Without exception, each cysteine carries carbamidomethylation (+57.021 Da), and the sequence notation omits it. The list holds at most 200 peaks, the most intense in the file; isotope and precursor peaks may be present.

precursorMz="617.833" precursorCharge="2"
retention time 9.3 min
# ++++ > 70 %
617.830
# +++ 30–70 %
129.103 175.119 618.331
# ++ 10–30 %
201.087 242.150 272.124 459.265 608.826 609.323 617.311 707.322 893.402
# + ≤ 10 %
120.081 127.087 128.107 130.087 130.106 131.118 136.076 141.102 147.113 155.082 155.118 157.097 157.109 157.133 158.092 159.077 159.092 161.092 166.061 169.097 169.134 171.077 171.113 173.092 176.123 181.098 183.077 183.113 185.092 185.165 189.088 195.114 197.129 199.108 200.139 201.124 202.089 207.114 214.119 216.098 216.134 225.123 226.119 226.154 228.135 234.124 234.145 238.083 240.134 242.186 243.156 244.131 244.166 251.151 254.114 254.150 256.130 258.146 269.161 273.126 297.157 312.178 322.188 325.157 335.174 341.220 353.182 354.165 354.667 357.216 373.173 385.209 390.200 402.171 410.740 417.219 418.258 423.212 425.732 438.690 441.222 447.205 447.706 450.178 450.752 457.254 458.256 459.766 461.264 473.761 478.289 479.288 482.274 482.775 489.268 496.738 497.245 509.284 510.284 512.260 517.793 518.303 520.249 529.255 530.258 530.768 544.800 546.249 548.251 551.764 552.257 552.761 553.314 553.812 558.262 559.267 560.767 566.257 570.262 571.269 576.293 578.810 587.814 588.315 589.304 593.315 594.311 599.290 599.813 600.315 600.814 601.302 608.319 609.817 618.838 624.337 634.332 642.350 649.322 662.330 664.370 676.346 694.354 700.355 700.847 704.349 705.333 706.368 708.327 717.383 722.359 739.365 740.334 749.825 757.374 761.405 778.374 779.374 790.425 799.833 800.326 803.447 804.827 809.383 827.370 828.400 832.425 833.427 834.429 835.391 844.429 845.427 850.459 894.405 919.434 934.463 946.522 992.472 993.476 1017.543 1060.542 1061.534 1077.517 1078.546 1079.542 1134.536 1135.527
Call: EAALKEDFRR
Probability correct: 99%
PTMs: none
Formula: C53H87N17O17
Monoisotopic mass: 1233.6466 Da
Explained intensity: 46%
Cleavages seen: 8 of 9
Source protein: SUN domain-containing protein 2 (SUN2, Q9UH99)
Residues: 340-349
Taxon: Homo sapiens
Precursor neutral mass: 1233.651 Da
Stretches of unproven order: F8-R9
Fragment matches: 617.83 = precursor^2, 618.33 = precursor^2+i, 175.12 = y1, 608.83 = precursor-H2O^2, 609.32 = precursor-H2O^2+i, 272.12 = b3, 201.09 = b2, 478.29 = y3, 553.31 = y9^2, 705.33 = y5-NH3, 833.43 = y6-NH3, 517.79 = y8^2, 173.09 = a2, 1060.54 = b9, 482.27 = y7^2, 254.11 = b3-H2O, 120.08 = imm F, 757.37 = b7, 553.81 = y9^2+i, 461.26 = y3-NH3, 157.11 = y1-H2O, 183.08 = b2-H2O, 425.73 = y6^2, 158.09 = y1-NH3, 373.17 = int(KED), 593.32 = y4, 417.22 = y6-NH3^2, 722.36 = y5, 576.29 = y4-NH3, 739.37 = b7-H2O, 850.46 = y6, 618.84 = precursor^2+2i, 176.12 = y1+i, 704.35 = y5-H2O, 273.13 = b3+i, 482.78 = y7^2+i, 357.22 = a4, 473.76 = y7-NH3^2, 385.21 = b4, 509.28 = y8-NH3^2, 946.52 = y7-NH3, 544.80 = y9-NH3^2, 642.35 = b6, 834.43 = y6-NH3+i, 244.13 = a3, 624.34 = b6-H2O, 1017.54 = y8-NH3, 548.25 = int(EDFR), 202.09 = b2+i
Probable second peptide in the scan: IQVWHEEHR, charge 2, m/z 617.31; its peaks: 242.15 = b2, 312.18 = y2, 341.22 = b3, 441.22 = y3, 570.26 = y4, 707.32 = y5, 893.40 = y6, 992.47 = y7

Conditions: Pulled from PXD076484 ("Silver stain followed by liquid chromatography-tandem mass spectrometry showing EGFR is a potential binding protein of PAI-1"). Species of origin: Homo sapiens. Sample conditions: strain: Panc-1; material: pancreatic ductal adenocarcinoma cells; treatment: pull-down with bait Flag-PAI-1; extract: anti-Flag immunoprecipitate. Enzymatic digestion was performed using trypsin. Fragmentation was carried out by HCD, with Q Exactive Plus as the instrument.